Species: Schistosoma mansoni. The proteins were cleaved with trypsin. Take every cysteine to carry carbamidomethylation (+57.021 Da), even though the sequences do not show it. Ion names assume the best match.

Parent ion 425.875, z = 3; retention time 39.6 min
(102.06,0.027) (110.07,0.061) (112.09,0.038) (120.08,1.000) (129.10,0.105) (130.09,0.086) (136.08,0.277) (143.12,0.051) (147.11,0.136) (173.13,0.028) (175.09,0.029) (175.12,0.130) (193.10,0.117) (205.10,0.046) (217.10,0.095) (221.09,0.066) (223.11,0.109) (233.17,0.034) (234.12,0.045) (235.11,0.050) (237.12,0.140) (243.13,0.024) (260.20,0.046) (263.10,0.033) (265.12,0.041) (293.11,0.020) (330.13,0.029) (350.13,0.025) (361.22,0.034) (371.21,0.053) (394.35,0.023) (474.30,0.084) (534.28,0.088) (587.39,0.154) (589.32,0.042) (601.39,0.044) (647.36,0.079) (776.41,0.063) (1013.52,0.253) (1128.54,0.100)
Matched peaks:
* 120.08 = immonium F
* 136.08 = immonium Y
* 1013.52 = y8
* 175.12 = y1
* 193.10 = int(GY-CO)
* 1128.54 = y9
* 534.28 = y4-NH3
* 647.36 = y5-NH3
* 221.09 = int(GY)
* 776.41 = y6-NH3
* 371.21 = y3-NH3
* 235.11 = a2
* 265.12 = int(YE-CO)
* 112.09 = immonium R-NH3
* 263.10 = b2
* 102.06 = immonium E
* 350.13 = int(GYE)
* 243.13 = int(EL)
* 293.11 = int(YE)
Putative IDs:
* FDGYELYGRR, probability 0.90
Formula: C58H82N16O17
Bonds covered: 3 of 9